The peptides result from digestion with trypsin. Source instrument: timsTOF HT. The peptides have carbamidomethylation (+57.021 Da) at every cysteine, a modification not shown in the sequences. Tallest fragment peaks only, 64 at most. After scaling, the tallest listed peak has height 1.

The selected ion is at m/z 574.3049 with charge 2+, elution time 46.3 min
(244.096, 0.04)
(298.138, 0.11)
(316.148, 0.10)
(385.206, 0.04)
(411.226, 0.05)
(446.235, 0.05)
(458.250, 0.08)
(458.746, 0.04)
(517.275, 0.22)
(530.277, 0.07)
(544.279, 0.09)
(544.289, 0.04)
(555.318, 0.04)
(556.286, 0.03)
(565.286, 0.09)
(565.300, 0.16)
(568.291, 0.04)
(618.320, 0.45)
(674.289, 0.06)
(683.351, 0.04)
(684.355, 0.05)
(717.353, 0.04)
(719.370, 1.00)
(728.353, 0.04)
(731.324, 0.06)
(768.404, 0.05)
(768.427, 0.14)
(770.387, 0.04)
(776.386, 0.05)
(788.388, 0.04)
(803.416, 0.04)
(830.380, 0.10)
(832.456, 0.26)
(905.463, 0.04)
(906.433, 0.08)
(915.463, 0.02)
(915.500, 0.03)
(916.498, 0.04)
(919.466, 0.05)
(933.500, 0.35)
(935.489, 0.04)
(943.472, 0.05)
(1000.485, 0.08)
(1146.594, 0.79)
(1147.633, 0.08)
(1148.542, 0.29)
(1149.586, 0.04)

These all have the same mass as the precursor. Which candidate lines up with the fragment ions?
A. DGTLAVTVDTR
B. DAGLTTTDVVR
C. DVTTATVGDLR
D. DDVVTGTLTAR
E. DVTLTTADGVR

Result: E, DVTLTTADGVR. b and y ion matches: 0 for A, 1 for B, 3 for C, 0 for D and 8 for E.

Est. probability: 99%
Fragment ions: [(298.14, "b3-H2O"), (316.15, "b3"), (411.23, "b4-H2O"), (446.24, "y4"), (458.25, "y9-H2O^2+"), (458.75, "y9-NH3^2+"), (517.28, "y5"), (530.28, "b5"), (565.30, "precursor-H2O^2+"), (618.32, "y6"), (684.36, "b7-H2O"), (719.37, "y7"), (832.46, "y8"), (915.50, "y9-H2O"), (933.50, "y9")]